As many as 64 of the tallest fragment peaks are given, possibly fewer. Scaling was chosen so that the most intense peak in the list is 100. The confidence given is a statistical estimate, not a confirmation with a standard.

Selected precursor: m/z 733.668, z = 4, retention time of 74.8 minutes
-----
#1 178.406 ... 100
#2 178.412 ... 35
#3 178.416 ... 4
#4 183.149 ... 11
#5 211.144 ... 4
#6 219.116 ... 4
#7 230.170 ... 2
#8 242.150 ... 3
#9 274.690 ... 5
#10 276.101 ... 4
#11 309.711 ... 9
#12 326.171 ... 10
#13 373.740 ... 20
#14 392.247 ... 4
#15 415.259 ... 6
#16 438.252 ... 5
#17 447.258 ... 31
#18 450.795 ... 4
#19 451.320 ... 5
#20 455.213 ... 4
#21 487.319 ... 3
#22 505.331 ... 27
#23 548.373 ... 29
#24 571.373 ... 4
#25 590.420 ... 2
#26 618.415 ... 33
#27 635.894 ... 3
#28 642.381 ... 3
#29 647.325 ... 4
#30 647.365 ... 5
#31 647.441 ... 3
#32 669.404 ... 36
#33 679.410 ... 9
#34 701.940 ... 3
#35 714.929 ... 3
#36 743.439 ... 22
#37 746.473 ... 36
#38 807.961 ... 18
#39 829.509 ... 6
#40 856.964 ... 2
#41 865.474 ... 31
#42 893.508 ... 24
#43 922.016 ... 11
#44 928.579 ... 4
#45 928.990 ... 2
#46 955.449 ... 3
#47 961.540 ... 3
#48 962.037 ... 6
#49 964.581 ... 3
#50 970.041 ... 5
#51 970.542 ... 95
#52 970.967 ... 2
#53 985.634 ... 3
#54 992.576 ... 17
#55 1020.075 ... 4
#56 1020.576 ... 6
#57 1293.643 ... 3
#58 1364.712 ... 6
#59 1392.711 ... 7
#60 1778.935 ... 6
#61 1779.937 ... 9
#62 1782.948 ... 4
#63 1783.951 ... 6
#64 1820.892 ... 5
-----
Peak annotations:
- y1+ +K(tmtpro), 451.32
- y2+ +P, 548.37
- y2++, 274.69
- y3+ +V, 647.44
- y6+ +PLQ, 985.63
- y7++ +R, 571.37
- y8++ +E, 635.89
- y9++ +S, 679.41
- y10++ +A, 714.93
- y11++ +G, 743.44
- y12++ +E, 807.96
- y13++ +D, 865.47
- y14++ +L, 922.02
- y15++ +P, 970.54
- y15+++, 647.37
- y16++ +V, 1020.08
- b1+ +(tmtpro)-S, 392.25
- b2+ +L, 505.33
- b3+ +L, 618.42
- b4+ +Q, 746.47
- b5+ +M(ox), 893.51
- b6+ +V, 992.58
- y13-NH3++, 856.96
- y15-H2O++, 961.54
- y15-NH3++, 962.04
- b2-H2O+, 487.32
- b5-CH4SO+, 829.51
- b6-CH4SO+, 928.58
- a3+, 590.42
- a6+, 964.58
- internal-PL-CO, 183.15
- internal-PL, 211.14
- internal-LQ, 242.15
- internal-QM(ox), 276.10
- internal-PLD, 326.17
- internal-PLDE, 455.21
- y16++ M+1, 1020.58
Leading candidate: (tmtpro)-SLLQM(ox)VPLDEGASERPLQVPK(tmtpro)
Certainty: 99%
Close rivals: none
Elemental formula: C117[13C]14H221N29[15N]4O39S
Bond coverage: 18 of 20
From protein: Inositol polyphosphate 5-phosphatase OCRL (OCRL, Q01968)
Protein positions: 716-736
Measured neutral mass: 2930.643 Da

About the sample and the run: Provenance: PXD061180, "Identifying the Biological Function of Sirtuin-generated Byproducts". The material is from Homo sapiens. Conditions of this sample: strain: HCT116; material: cell lysate; extract: soluble fraction after 48-58 °C heat gradient; multiplexed treatments: water control, O-acetyl-ADP-ribose, ADP-ribose, nicotinamide, NAD, AMP (1 mM each). The digestion used trypsin. Instrument: Orbitrap Fusion Lumos (fragmentation by HCD).